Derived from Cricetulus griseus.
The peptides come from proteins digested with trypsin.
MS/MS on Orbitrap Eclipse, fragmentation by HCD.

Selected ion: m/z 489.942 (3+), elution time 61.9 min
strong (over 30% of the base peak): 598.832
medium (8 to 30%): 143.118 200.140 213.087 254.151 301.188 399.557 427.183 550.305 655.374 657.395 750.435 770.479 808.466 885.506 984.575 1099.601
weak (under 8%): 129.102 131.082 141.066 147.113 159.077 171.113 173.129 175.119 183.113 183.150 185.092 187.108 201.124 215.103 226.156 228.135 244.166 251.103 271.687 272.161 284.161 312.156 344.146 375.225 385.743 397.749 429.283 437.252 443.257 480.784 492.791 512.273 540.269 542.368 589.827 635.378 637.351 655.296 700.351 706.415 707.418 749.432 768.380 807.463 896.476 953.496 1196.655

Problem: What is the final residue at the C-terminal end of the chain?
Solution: That is lysine (K).

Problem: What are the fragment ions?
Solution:
y1-H2O	129.102
a2	131.082
b2-H2O	141.066
y1	147.113
b2	159.077
int SL-CO	173.129
int SL-H2O	183.113
int PD-CO	185.092
int DV-CO	187.108
int SL	201.124
int PD	213.087
int DV	215.103
y2-H2O	226.156
y2	244.166
b3-H2O	254.151
y5 2+	271.687
b3	272.161
y3-NH3	284.161
y3	301.188
int PDV	312.156
int DLD	344.146
y7 2+	385.743
y11 3+	399.557
int PDVD	427.183
y4	429.283
y12 3+	437.252
y8 2+	443.257
y9 2+	492.791
int PDVDL	540.269
y5	542.368
y10 2+	550.305
y11-H2O 2+	589.827
y11 2+	598.832
int PDVDLD	655.296
y12 2+	655.374
y6	657.395
y7	770.479
y8	885.506
y9	984.575
y10	1099.601
y11	1196.655

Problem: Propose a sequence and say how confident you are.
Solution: ASLPDVDLDLKGPK (almost certain)